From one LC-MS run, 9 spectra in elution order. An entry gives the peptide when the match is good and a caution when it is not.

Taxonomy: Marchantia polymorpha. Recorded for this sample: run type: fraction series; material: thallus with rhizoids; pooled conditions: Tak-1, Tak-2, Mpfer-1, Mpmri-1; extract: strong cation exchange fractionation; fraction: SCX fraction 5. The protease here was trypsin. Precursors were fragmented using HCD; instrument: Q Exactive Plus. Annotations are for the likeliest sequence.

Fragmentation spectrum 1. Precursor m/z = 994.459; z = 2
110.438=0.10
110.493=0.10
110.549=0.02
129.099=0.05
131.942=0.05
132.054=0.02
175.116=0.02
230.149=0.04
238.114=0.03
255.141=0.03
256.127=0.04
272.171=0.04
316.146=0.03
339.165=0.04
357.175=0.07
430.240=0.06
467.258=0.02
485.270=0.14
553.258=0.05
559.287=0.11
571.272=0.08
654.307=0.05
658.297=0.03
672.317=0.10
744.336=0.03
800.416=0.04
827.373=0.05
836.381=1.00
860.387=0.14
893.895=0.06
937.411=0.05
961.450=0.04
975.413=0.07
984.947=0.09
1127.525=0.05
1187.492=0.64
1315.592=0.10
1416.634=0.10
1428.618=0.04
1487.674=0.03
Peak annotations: 175.116 (y1 +R), 272.171 (y2 +P), 430.240 (y4 +SA), 559.287 (y5 +E), 860.387 (y7 +WD), 975.413 (y8 +D), 1187.492 (y10 +PD), 1315.592 (y11 +K), 658.297 (y11++), 1416.634 (y12 +T), 1487.674 (y13 +A), 744.336 (y13++), 836.381 (y15++ +PS), 893.895 (y16++ +D), 937.411 (y17++ +S), 316.146 (b3 +ISD), 571.272 (b6 +PSA), 672.317 (b7 +T), 800.416 (b8 +K), 1127.525 (b11 +PDD), 1428.618 (b13 +WD), 255.141 (y2-NH3), 827.373 (y15-H2O++), 553.258 (b6-H2O), 654.307 (b7-H2O), 984.947 (precursor-H2O++), 230.149 (int(TK)), 256.127 (int(PSA)), 357.175 (int(PSAT)), 485.270 (int(PSATK))
Ranking: {"ISDPSATKPDDWDESAPR via the M+1 peak": 0.99}

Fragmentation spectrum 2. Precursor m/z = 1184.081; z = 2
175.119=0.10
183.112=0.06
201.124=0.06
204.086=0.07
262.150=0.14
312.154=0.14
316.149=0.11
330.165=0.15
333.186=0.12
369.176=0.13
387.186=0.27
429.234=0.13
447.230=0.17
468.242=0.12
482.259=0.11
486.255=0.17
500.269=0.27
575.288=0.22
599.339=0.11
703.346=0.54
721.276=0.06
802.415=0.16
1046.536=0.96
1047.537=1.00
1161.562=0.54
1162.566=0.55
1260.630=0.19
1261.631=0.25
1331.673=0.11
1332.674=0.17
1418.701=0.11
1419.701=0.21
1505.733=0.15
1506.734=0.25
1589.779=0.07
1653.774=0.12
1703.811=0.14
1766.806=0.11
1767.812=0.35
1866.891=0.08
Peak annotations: 175.119 (y1 +R), 262.150 (y2 +S), 333.186 (y3 +A), 447.230 (y4 +N), 575.288 (y5 +Q), 703.346 (y6 +Q), 802.415 (y7 +V), 1046.536 (y9 +PF), 1161.562 (y10 +D), 1260.630 (y11 +V), 1331.673 (y12 +A), 1418.701 (y13 +S), 1505.733 (y14 +S), 1766.806 (y16 +NM(+15.99)), 201.124 (b2 +IS), 330.165 (b3 +E), 429.234 (b4 +V), 500.269 (b5 +A), 599.339 (b6 +V), 183.112 (b2-H2O), 312.154 (b3-H2O), 482.259 (b5-H2O), 316.149 (int(SEV)), 387.186 (int(SEVA)), 1047.537 (y9 isotope), 1162.566 (y10 isotope), 1261.631 (y11 isotope), 1332.674 (y12 isotope), 1419.701 (y13 isotope), 1506.734 (y14 isotope), 1767.812 (y16 isotope)
Ranking: {"ISEVAVNM(+15.99)SSAVDPFVQQNASR via the M+2 peak": 0.98}

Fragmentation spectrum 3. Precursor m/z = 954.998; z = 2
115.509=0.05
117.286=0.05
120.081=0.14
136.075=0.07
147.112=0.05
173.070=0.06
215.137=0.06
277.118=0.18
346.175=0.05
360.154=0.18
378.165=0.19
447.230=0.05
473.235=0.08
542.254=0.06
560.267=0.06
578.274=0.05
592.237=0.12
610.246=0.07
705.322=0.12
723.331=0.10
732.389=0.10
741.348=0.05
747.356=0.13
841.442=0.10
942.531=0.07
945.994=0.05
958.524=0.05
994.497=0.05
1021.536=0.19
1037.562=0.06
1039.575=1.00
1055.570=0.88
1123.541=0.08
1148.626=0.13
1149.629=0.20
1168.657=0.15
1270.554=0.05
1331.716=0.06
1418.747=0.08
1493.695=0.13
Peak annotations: 147.112 (y1 +K), 732.389 (y7), 958.524 (y9 +P(+15.99)L), 1055.570 (y10 +P), 1168.657 (y11 +L), 1331.716 (y12 +Y), 1418.747 (y13 +S), 277.118 (b2 +FE), 378.165 (b3 +T), 741.348 (b6 +LSY), 1037.562 (y10-H2O), 360.154 (b3-H2O), 473.235 (b4-H2O), 560.267 (b5-H2O), 723.331 (b6-H2O), 945.994 (precursor-H2O++), 215.137 (int(TL)), 120.081 (imm(F)), 136.075 (imm(Y))
Ranking: {"FETLSYLPP(+15.99)LSQDALAK": 0.40, "FETLSYLP(+15.99)PLSQDALAK": 0.30, "anything else": 0.30}

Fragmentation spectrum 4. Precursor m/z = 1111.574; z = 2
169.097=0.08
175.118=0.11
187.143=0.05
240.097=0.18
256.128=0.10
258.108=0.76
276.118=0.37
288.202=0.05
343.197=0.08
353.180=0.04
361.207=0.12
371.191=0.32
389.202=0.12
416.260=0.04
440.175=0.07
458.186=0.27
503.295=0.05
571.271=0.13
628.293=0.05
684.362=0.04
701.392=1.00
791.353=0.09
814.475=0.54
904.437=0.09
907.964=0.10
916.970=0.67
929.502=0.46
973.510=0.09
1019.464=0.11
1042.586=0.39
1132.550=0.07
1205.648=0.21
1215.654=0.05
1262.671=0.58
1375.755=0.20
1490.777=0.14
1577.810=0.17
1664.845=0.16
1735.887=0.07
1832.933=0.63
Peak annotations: 175.118 (y1 +R), 288.202 (y2 +I), 416.260 (y3 +Q), 503.295 (y4 +S), 701.392 (y6 +PT), 814.475 (y7 +L), 929.502 (y8 +D), 1042.586 (y9 +I), 1205.648 (y10 +Y), 1262.671 (y11 +G), 1375.755 (y12 +L), 1490.777 (y13 +D), 1577.810 (y14 +S), 1664.845 (y15 +S), 1735.887 (y16 +A), 1832.933 (y17 +P), 916.970 (y17++), 973.510 (y18++ +L), 276.118 (b3 +SST), 389.202 (b4 +L), 684.362 (y6-NH3), 907.964 (y17-H2O++), 258.108 (b3-H2O), 371.191 (b4-H2O), 361.207 (a4), 169.097 (int(PA)), 256.128 (int(PAS)), 458.186 (int(PASSD)), 571.271 (int(PASSDL))
Ranking: {"SSTLPASSDLGYIDLPTSQIR via the M+1 peak": 0.99}

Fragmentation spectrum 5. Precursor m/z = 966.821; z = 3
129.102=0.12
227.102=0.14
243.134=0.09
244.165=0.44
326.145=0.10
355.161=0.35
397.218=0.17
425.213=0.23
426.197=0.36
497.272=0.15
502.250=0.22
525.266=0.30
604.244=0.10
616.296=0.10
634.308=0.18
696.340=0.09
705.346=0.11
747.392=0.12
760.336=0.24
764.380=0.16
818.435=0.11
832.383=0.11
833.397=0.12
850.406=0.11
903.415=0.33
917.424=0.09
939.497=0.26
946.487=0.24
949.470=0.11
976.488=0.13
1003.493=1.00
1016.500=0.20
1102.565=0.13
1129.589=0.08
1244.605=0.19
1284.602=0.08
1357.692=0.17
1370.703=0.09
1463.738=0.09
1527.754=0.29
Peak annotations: 244.165 (y2 +PK), 1003.493 (y9), 502.250 (y9++), 1102.565 (y10 +V), 1527.754 (y14), 764.380 (y14++), 976.488 (y19++), 243.134 (b2 +EL), 634.308 (b5 +IDY), 747.392 (b6 +L), 818.435 (b7 +A), 946.487 (b8 +Q), 1370.703 (b13), 129.102 (y1-H2O), 939.497 (y9-CH4SO), 616.296 (b5-H2O), 227.102 (int(PE)), 326.145 (int(PGNG)), 355.161 (int(PEQ)), 425.213 (int(PGNGV)), 426.197 (int(PEQA)), 525.266 (int(PEQAV)), 604.244 (int(PMM(+15.99)EV))
Ranking: {"ELIDYLAQPGNGVPEQAVPMM(+15.99)EVGVPK via the M+1 peak": 0.45, "ELIDYLAQPGNGVPEQAVPM(+15.99)MEVGVPK via the M+1 peak": 0.45}

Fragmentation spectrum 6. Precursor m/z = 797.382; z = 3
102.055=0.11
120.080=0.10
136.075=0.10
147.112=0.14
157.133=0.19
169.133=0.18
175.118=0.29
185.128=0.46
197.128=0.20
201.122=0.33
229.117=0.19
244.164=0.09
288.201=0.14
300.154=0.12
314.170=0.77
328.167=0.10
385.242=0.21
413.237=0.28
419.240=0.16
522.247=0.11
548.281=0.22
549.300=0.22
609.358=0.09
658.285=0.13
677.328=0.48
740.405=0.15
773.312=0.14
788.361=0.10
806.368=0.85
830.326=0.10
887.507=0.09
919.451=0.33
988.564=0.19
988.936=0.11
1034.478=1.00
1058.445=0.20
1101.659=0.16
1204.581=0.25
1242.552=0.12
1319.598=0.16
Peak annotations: 175.118 (y1 +R), 288.201 (y2 +L), 419.240 (y3 +M), 548.281 (y4 +E), 677.328 (y5 +E), 806.368 (y6 +E), 919.451 (y7 +I), 1034.478 (y8 +D), 1204.581 (y10 +GI), 1319.598 (y11 +D), 185.128 (b2 +IA), 314.170 (b3 +E), 413.237 (b4 +V), 609.358 (b6 +PV), 1242.552 (b12), 788.361 (y6-H2O), 157.133 (a2), 385.242 (a4), 169.133 (int(VP-CO)), 197.128 (int(VP)), 201.122 (int(EV-CO)), 229.117 (int(EV)), 300.154 (int(AEV)), 328.167 (int(PVM)), 658.285 (int(PVMSNE)), 102.055 (imm(E))
Ranking: {"IAEVPVMSNEDGIDIEEEMLR via the M+1 peak": 0.99}

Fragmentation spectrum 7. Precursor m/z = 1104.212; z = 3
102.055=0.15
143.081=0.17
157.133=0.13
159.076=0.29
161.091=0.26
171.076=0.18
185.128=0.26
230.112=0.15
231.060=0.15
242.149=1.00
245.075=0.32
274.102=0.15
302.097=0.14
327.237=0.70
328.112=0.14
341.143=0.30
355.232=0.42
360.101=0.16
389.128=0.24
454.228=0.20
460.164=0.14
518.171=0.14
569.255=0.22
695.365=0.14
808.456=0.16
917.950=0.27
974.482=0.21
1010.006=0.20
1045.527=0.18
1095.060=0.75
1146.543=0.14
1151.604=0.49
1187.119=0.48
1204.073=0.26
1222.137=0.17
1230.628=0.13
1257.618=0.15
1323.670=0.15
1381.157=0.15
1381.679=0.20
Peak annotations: 161.091 (y2 +AA), 185.128 (b2 +AL), 242.149 (b3 +G), 355.232 (b4 +L), 695.365 (b7 +PNE), 808.456 (b8 +I), 1045.527 (b20++), 1095.060 (b21++ +V), 1151.604 (b22++ +L), 1187.119 (b23++ +A), 1230.628 (b24++ +S), 1323.670 (b26++ +AD), 143.081 (y2-H2O), 157.133 (a2), 327.237 (a4), 159.076 (int(AS)), 230.112 (int(ASA)), 231.060 (int(DD)), 245.075 (int(DE)), 274.102 (int(SAD)), 302.097 (int(ADD)), 341.143 (int(PNE)), 360.101 (int(DDE)), 389.128 (int(SADD)), 454.228 (int(LPNE)), 569.255 (int(PNEID)), 102.055 (imm(E))
Ranking: {"ALGLPNEIDGNYLSGVHPELVLASADDETSAAA via the M+1 peak": 0.90}

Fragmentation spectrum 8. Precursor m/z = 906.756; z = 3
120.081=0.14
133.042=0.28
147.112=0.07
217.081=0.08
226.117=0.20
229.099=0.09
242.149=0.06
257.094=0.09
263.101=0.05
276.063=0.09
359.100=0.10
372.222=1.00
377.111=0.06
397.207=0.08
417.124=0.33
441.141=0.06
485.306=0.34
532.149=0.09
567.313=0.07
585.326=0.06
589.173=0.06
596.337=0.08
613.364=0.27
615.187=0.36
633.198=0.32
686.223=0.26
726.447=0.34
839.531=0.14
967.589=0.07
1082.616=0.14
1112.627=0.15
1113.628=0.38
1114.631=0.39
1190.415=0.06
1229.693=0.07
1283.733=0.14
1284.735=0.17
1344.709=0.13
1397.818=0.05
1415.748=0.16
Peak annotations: 147.112 (y1 +K), 372.222 (y3 +PQ), 485.306 (y4 +L), 613.364 (y5 +Q), 726.447 (y6 +I), 839.531 (y7 +L), 967.589 (y8 +Q), 1082.616 (y9 +D), 1229.693 (y10 +F), 1344.709 (y11 +D), 1415.748 (y12 +A), 257.094 (b2 +C(+39.99)L), 417.124 (b3 +C(+57.02)), 532.149 (b4 +D), 633.198 (b5 +T), 1190.415 (b11), 596.337 (y5-NH3), 615.187 (b5-H2O), 686.223 (b6-H2O), 229.099 (a2), 217.081 (int(DT)), 226.117 (int(PQ)), 242.149 (int(QL)), 263.101 (int(DF)), 276.063 (int(C(+57.02)D)), 359.100 (int(C(+57.02)DT-H2O)), 377.111 (int(C(+57.02)DT)), 120.081 (imm(F)), 133.042 (imm(C(cam)))
Ranking: {"C(+39.99)LC(+57.02)DTASNNNGLADFDQLIQLPQK": 0.75, "anything else": 0.25}

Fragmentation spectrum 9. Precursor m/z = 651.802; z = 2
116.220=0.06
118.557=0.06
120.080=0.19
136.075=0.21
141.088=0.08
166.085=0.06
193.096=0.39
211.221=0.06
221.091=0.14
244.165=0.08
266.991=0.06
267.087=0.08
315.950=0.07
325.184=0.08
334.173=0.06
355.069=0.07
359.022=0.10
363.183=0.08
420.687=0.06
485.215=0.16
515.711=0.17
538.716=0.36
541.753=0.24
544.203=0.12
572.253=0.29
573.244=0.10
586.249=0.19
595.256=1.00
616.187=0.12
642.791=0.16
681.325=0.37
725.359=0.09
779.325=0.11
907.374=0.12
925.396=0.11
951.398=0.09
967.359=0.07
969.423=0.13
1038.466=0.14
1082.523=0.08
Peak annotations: 969.423 (y8), 221.091 (b2 +GY), 334.173 (b3 +I), 616.187 (b5 +E(+37.95)D), 951.398 (y8-H2O), 193.096 (a2), 642.791 (precursor-H2O++), 136.075 (imm(Y))
Ranking: {"GYIEDPMTLLL + a calcium ion in place of two protons (+37.947 Da) (site open)": 0.40, "anything else": 0.60}